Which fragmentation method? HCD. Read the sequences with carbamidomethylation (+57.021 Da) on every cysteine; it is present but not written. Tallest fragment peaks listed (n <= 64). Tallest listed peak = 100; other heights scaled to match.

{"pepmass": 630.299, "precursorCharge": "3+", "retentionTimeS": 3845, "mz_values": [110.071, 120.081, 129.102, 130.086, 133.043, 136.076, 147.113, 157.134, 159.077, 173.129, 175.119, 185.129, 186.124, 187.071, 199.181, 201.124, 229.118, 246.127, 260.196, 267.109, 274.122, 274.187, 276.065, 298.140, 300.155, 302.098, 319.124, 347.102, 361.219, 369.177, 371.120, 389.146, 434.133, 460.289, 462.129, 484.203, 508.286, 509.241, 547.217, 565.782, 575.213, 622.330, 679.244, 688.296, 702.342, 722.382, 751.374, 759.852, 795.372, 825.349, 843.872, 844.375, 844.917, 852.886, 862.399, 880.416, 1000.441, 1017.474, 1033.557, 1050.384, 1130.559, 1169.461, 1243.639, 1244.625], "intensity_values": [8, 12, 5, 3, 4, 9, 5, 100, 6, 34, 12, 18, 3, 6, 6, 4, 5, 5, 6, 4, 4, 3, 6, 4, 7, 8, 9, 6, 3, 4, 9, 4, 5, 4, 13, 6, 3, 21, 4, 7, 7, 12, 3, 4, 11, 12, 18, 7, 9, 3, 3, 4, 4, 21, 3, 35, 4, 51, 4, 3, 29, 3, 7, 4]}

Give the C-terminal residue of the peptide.
Arginine [R].

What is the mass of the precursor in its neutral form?
In daltons, 1887.875, from (m/z − 1.00728) × 3.

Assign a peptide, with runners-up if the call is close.
AIDADCLLHEENFSVR, 0.99

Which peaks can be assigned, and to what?
110.071 Imm-H
120.081 Imm-F
133.043 Imm-C(cam)
157.134 a2
159.077 int. DA-CO
175.119 y1
185.129 b2
187.071 int. DA
201.124 int. ID-CO
229.118 int. ID
246.127 int. CL-CO
267.109 int. HE
274.122 int. CL
274.187 y2
276.065 int. DC
300.155 b3
302.098 int. DAD
347.102 int. ADC
361.219 y3
389.146 int. DCL
462.129 int. DADC
508.286 y4
509.241 y8 2+
565.782 y9 2+
622.330 y5
702.342 y11 2+
751.374 y6
759.852 y12 2+
795.372 y13 2+
843.872 y14-H2O 2+
844.375 y14-NH3 2+
852.886 y14 2+
862.399 y7-H2O
880.416 y7
1000.441 y8-NH3
1017.474 y8
1130.559 y9
1243.639 y10